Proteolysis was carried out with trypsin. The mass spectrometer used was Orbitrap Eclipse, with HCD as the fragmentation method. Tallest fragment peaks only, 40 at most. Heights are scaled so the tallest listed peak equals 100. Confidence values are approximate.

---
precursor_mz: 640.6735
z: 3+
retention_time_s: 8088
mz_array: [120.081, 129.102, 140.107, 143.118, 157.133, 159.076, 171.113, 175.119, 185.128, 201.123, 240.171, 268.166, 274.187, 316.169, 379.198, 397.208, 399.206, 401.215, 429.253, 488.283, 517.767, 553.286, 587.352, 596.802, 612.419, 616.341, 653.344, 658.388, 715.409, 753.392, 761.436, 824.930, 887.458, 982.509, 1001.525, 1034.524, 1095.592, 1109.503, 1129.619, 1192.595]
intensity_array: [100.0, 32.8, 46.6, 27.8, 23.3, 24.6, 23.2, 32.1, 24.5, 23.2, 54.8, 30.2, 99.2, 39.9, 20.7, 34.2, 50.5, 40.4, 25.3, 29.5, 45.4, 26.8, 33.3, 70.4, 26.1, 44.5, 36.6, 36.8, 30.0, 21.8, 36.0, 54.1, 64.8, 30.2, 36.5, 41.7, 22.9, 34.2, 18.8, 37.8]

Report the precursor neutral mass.
That works out to 1918.999 Da: (m/z − 1.00728) × 3.

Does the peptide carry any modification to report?
Yes, as follows: deamidation on N10.

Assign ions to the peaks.
120.081: imm F | 274.187: y2 | 824.930: y15^2 | 1034.524: b10 | 658.388: y6 | 1001.525: y9 | 587.352: y5 | 175.119: y1 | 488.283: y4 | 159.076: b2 | 1129.619: y10

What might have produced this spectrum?
TGISDVFAKN[Deamidated]DLAVVDVR
Match confidence: 0.95